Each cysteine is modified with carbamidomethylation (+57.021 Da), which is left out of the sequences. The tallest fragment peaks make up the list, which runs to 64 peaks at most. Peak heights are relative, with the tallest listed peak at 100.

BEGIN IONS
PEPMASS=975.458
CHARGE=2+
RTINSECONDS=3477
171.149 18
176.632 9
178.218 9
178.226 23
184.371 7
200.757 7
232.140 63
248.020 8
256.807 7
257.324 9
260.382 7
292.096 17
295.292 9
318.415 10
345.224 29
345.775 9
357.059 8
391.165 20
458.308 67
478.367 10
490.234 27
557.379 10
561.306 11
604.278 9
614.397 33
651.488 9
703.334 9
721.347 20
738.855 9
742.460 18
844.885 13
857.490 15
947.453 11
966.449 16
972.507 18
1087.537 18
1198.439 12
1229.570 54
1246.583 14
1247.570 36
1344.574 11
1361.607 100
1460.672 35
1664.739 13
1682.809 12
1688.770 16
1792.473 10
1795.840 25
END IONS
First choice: VVSGM(ox)VNCN(deam)DDQGVLLGR - secure
Modified residues: oxidation on M5 and deamidation on N9
Monoisotopic mass: 1948.8983 Da
Bonds covered: 13 of 17
Protein match: Protein-glutamine gamma-glutamyltransferase 2 (TGM2, P21980)
Residues: 223-240
Protein's organism: Homo sapiens
Residues the ladder does not order: V1-S3, G4-M5, G17-R18
Fragment matches:
m/z 171.149: a2+
m/z 232.140: y2+
m/z 292.096: internal-SGM(ox)
m/z 345.224: y3+
m/z 391.165: internal-VSGM(ox)
m/z 458.308: y4+
m/z 490.234: b5+
m/z 557.379: y5+
m/z 614.397: y6+
m/z 703.334: b7+
m/z 742.460: y7+
m/z 857.490: y8+
m/z 966.449: prec-H2O++
m/z 972.507: y9+
m/z 1087.537: y10+
m/z 1229.570: y11-H2O+
m/z 1247.570: y11+
m/z 1344.574: y12-NH3+
m/z 1361.607: y12+
m/z 1460.672: y13+
m/z 1664.739: y15+

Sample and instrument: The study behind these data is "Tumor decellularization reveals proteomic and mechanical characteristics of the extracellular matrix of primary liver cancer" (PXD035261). Taxonomy: Homo sapiens. Protein cleavage by trypsin. Note that the data were acquired on Orbitrap Fusion Lumos with HCD fragmentation.